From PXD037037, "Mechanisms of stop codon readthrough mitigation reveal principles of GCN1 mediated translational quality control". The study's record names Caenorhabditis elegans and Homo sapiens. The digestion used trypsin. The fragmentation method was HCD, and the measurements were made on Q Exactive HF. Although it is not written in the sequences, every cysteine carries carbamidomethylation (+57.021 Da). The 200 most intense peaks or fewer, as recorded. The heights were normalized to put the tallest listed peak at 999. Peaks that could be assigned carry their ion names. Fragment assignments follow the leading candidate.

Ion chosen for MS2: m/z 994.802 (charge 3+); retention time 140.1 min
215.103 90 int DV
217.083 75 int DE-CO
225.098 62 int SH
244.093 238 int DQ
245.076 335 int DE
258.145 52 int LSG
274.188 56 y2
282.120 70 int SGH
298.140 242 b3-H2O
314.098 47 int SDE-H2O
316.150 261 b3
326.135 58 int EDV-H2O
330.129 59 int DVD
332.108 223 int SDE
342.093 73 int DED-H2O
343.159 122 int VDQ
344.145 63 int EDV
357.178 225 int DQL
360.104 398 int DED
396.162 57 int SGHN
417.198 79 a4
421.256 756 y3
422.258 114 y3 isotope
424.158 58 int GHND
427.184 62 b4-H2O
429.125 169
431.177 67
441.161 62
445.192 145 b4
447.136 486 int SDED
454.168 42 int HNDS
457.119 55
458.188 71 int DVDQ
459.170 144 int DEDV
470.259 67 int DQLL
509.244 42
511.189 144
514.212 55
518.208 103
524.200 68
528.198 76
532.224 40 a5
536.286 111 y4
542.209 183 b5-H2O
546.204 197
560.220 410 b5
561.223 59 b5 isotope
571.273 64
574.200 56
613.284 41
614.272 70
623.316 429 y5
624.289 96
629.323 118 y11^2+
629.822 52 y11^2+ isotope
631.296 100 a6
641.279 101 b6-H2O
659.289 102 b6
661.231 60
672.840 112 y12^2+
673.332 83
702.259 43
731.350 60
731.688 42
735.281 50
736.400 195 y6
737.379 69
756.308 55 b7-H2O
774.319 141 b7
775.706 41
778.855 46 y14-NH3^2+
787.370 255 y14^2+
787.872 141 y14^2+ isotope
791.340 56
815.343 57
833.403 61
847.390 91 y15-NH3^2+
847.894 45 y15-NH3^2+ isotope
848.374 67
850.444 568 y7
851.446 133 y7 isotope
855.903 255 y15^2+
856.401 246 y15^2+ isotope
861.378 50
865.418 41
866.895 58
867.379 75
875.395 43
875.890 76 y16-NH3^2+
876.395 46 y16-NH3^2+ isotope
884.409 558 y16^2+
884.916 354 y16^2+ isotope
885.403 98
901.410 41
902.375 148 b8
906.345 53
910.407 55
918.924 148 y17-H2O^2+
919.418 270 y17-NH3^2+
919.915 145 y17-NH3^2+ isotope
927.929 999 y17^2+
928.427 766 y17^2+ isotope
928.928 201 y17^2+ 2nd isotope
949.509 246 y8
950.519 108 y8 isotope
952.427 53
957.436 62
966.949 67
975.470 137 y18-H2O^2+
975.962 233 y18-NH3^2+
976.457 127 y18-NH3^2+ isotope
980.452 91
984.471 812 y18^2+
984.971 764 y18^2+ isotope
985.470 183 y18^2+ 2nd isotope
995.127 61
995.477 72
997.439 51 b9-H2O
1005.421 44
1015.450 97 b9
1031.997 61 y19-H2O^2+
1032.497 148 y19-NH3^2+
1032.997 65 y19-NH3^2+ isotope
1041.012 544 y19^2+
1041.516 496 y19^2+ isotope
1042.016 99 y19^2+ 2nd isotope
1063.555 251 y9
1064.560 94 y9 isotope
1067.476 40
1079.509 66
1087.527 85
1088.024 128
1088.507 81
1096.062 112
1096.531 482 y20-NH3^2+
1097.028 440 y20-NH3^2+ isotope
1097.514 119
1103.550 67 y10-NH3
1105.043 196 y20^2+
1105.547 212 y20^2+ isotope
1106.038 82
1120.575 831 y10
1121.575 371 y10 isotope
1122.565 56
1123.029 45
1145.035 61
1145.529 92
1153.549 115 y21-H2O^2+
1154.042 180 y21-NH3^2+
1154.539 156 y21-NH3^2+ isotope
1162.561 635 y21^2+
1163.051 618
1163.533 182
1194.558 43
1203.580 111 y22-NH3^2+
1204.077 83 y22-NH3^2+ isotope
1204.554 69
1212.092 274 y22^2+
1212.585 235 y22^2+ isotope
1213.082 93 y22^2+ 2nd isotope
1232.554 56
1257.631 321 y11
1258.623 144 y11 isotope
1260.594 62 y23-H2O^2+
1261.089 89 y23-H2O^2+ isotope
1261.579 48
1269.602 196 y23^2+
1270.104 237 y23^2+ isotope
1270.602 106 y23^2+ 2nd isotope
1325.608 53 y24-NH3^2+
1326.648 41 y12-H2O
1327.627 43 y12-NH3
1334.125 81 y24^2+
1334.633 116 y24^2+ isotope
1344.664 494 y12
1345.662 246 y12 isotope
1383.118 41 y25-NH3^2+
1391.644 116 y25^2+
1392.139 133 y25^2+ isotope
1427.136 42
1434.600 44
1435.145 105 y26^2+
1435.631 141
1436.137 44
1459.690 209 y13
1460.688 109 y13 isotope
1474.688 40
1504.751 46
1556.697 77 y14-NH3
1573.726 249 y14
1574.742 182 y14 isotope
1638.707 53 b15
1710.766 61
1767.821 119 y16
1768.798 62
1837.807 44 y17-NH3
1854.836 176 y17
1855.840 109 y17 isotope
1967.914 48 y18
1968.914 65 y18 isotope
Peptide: LSDEDVDQLLSGHNDSHGNVNISDFVR
Match probability: 99%
Formula: C124H192N38O48 | Calculated monoisotopic mass: 2981.3751 Da | Source protein: Myosin-2 essential light chain (mlc-5, Q9XVI9) | Species: Caenorhabditis elegans | Neutral mass: 2981.384 Da | Residues the ladder does not order: V26-R27